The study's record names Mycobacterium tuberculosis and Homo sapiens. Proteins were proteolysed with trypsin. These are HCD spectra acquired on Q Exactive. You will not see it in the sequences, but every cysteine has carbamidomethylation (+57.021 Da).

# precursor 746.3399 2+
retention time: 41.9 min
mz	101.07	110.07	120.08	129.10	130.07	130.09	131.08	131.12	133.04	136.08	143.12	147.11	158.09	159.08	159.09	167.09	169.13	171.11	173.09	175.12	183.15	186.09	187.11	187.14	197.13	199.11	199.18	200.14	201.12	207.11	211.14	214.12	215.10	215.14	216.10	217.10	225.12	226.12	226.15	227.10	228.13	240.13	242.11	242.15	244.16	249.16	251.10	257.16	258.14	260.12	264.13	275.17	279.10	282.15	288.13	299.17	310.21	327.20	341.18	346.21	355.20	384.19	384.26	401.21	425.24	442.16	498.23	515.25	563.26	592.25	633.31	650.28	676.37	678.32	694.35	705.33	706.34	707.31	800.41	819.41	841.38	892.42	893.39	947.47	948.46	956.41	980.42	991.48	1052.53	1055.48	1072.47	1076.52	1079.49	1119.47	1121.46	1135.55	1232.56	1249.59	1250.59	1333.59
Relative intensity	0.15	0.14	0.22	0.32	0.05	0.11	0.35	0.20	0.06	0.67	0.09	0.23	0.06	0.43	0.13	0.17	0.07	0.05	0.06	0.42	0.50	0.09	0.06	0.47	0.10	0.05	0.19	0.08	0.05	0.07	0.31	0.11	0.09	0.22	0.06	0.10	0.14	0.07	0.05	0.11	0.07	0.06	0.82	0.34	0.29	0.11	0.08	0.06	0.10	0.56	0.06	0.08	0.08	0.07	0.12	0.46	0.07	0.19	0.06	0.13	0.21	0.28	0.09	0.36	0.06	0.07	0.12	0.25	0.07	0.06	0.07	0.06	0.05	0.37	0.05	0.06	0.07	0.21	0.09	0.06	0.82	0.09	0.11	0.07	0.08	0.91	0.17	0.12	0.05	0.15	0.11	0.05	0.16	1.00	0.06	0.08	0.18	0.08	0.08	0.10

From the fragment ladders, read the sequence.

The precursor sits at m/z 746.3399 with charge 2+, so the neutral mass is 1490.665 Da.

Start at 19.018 (water plus a proton) and follow the y series from the C-terminus:
y1 175.12: +156.10 = R
y3 401.21: +226.09 = a gap that fits E + P (order open)
y4 515.25: +114.04 = N
y5 678.32: +163.07 = Y
y6 841.38: +163.06 = Y
y7 956.41: +115.03 = D
y8 1119.47: +163.06 = Y
y9 1232.56: +113.09 = L/I
y10 1333.59: +101.03 = T
How far from the last y ion to MH+? 158.08 = a gap that fits A + S, or G + T (order open)

b ions, from the N-terminus, starting at a proton (1.007):
b2 159.08: +158.07 = a gap that fits A + S, or G + T (order open)
b3 260.12: +101.04 = T

Putting the steps together: [gap 158.07]TLYDYYN[gap 226.09]R. This is not a full sequence. Any L could be I.

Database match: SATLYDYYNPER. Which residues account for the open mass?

158.07 = SA (calculated 158.069)
226.09 = PE (calculated 226.095)
The peptide's calculated mass is 1490.668 Da.

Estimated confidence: near certain, 99%
Matched peaks:
- a2, 131.08
- Y immonium, 136.08
- y1-NH3, 158.09
- b2, 159.08
- int AT, 173.09
- y1, 175.12
- int TL-CO, 187.14
- int TL-H2O, 197.13
- int PE-CO, 199.11
- int TL, 215.14
- int PE, 227.10
- b3-H2O, 242.11
- int YD-CO, 251.10
- b3, 260.12
- int YD, 279.10
- b4-H2O, 355.20
- y3-NH3, 384.19
- y3, 401.21
- int YDY, 442.16
- y4-NH3, 498.23
- y4, 515.25
- y5, 678.32
- y6, 841.38
- y7, 956.41
- y8, 1119.47
- y9, 1232.56
- y10, 1333.59